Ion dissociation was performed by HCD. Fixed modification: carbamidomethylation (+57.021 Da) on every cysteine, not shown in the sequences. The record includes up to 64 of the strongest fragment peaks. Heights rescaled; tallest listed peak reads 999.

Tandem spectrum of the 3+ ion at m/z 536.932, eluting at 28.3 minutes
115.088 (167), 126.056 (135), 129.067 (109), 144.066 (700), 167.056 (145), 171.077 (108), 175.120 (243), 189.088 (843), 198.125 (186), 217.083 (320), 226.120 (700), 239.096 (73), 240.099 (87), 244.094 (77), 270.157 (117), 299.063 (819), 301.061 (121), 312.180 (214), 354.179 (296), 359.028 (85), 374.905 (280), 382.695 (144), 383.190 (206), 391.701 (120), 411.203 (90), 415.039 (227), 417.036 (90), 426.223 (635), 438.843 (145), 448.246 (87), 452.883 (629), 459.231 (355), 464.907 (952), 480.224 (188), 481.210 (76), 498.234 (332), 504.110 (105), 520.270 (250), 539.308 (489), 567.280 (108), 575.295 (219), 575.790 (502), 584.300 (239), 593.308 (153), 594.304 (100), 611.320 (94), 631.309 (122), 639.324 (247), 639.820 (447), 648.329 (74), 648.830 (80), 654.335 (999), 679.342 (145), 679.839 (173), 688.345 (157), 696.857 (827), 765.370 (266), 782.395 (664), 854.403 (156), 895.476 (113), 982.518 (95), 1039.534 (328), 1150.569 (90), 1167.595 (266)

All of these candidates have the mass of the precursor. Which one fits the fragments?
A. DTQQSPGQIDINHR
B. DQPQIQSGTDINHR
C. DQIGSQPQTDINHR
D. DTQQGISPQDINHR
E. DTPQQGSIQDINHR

DTPQQGSIQDINHR, choice E. The b and y ion matches total 10 for A, 8 for B, 8 for C, 10 for D and 18 for E.

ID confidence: 0.99
Peak identities:
mz,ion
175.12,y1 +R
312.18,y2 +H
426.22,y3 +N
539.31,y4 +I
270.16,y4^2
654.34,y5 +D
782.40,y6 +Q
391.70,y6^2
895.48,y7 +I
448.25,y7^2
982.52,y8 +S
1039.53,y9 +G
520.27,y9^2
1167.60,y10 +Q
584.30,y10^2
648.33,y11^2 +Q
696.86,y12^2 +P
464.91,y12^3
217.08,b2 +DT
765.37,y6-NH3
382.70,y6-H2O^2
383.19,y6-NH3^2
1150.57,y10-NH3
575.30,y10-H2O^2
575.79,y10-NH3^2
639.32,y11-H2O^2
639.82,y11-NH3^2
688.35,y12-NH3^2
189.09,a2
198.13,internal PQ-CO
226.12,internal PQ
244.09,internal QD
354.18,internal PQQ
411.20,internal PQQG
480.22,internal DINH
498.23,internal PQQGS
611.32,internal PQQGSI
648.83,y11^2 13C